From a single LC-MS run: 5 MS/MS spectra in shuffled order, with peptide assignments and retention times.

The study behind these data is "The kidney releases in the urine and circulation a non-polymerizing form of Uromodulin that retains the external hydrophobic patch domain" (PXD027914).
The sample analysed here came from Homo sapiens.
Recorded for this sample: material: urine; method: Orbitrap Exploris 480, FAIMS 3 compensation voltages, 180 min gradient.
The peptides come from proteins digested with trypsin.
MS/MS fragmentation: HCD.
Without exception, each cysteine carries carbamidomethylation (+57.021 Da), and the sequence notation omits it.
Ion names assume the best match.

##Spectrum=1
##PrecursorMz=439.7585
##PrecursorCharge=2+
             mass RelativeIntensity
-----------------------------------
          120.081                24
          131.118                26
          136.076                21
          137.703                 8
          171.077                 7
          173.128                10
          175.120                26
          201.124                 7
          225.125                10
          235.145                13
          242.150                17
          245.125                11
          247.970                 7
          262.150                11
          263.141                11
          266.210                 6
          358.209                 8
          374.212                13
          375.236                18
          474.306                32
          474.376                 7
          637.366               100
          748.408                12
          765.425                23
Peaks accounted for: 175.120 y1 +R, 262.150 y2 +S, 375.236 y3 +L, 474.306 y4 +V, 637.366 y5 +Y, 765.425 y6 +Q, 242.150 b2 +IQ, 245.125 y2-NH3, 358.209 y3-NH3, 748.408 y6-NH3, 374.212 y6-H2O++, 225.125 b2-NH3, 173.128 LS-CO internal, 201.124 LS internal, 235.145 YV-CO internal, 263.141 YV internal, 136.076 Imm-Y
Putative peptide: IQYVLSR
ID confidence: firm, 99%
RT (min): 35.0

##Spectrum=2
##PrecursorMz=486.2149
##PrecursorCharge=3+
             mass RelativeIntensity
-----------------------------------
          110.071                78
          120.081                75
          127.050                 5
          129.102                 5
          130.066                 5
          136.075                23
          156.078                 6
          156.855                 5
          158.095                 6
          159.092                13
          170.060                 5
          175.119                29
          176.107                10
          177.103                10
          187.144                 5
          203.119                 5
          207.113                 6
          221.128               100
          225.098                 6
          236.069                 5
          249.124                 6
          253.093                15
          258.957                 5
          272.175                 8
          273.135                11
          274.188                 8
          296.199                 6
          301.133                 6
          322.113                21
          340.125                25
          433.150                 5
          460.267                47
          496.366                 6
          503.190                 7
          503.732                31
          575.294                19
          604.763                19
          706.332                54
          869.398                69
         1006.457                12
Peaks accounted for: 175.119 y1 +R, 274.188 y2 +V, 460.267 y3 +W, 575.294 y4 +D, 706.332 y5 +M, 869.398 y6 +Y, 1006.457 y7 +H, 503.732 y7++, 604.763 y9++ +SD, 249.124 b2 +TF, 221.128 a2, 225.098 DH-CO internal, 253.093 DH internal, 273.135 HY-CO internal, 301.133 HY internal, 322.113 SDH-H2O internal, 340.125 SDH internal, 503.190 SDHY internal, 110.071 Imm-H, 120.081 Imm-F, 136.075 Imm-Y, 159.092 Imm-W
Putative peptide: TFSDHYMDWVR
ID confidence: firm, 99%
RT (min): 71.1

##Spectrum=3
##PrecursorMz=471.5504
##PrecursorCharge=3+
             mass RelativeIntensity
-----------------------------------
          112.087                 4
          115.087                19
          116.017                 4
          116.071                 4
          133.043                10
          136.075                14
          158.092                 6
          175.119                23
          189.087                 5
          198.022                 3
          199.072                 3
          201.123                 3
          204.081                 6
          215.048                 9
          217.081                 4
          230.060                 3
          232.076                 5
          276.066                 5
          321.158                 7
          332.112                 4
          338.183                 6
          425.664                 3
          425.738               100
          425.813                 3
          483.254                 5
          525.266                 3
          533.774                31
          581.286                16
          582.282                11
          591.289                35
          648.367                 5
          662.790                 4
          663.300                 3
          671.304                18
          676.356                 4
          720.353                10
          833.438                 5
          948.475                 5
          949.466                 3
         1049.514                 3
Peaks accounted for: 175.119 y1 +R, 338.183 y2 +Y, 581.286 y4 +GW, 425.738 y6++ +LR, 483.254 y7++ +D, 533.774 y8++ +T, 591.289 y9++ +D, 671.304 y10++ +C, 232.076 b2 +AC, 158.092 y1-NH3, 321.158 y2-NH3, 720.353 y5-NH3, 833.438 y6-NH3, 948.475 y7-NH3, 1049.514 y8-NH3, 525.266 y8-NH3++, 582.282 y9-H2O++, 662.790 y10-NH3++, 204.081 a2, 189.087 DT-CO internal, 199.072 DT-H2O internal, 217.081 DT internal, 276.066 CD internal, 112.087 Imm-R-NH3, 133.043 Imm-C(cam), 136.075 Imm-Y
Putative peptide: ACDTDLRGWYR
ID confidence: firm, 99%
RT (min): 71.8

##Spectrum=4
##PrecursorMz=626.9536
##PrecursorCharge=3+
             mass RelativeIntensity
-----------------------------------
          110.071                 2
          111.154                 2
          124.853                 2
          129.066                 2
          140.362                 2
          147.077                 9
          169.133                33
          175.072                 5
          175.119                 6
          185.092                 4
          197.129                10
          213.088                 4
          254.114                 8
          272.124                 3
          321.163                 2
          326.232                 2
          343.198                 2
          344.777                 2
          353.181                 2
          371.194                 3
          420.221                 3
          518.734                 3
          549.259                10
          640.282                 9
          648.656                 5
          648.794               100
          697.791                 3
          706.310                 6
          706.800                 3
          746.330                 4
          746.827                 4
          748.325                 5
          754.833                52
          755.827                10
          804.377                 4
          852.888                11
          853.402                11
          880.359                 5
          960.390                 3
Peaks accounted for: 175.119 y1 +R, 420.221 y4 +SSA, 549.259 y5 +E, 880.359 y8 +SED, 518.734 y9++ +R, 648.794 y11++ +PY, 706.310 y12++ +D, 754.833 y13++ +P, 804.377 y14++ +V, 852.888 y15++ +P, 175.072 b2 +SS, 272.124 b3 +P, 371.194 b4 +V, 640.282 y11-NH3++, 697.791 y12-NH3++, 746.330 y13-NH3++, 254.114 b3-H2O, 353.181 b4-H2O, 147.077 a2, 343.198 a4, 169.133 PV-CO internal, 185.092 SP internal, 197.129 PV internal, 213.088 PD internal, 748.325 PYRSED internal, 746.827 y13-NH3++ M+1
Putative peptide: SSPVPDPYRSEDESSAR
ID confidence: firm, 99%
RT (min): 29.5

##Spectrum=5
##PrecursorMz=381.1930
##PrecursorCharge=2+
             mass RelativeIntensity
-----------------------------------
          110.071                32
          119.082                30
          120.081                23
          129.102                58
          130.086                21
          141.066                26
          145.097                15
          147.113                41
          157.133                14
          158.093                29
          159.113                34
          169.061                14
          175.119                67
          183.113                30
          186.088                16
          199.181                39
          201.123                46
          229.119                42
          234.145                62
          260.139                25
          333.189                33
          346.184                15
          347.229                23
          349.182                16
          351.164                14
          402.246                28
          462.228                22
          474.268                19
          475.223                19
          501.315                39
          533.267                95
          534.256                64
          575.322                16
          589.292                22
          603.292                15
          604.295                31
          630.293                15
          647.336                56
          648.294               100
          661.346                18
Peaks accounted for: 175.119 y1 +R, 333.189 y3 +AS, 462.228 y4 +E, 533.267 y5 +A, 648.294 y6 +D, 229.119 b2 +LD, 158.093 y1-NH3, 201.123 a2
Putative peptide: LDAEASR
ID confidence: firm, 98%
RT (min): 14.4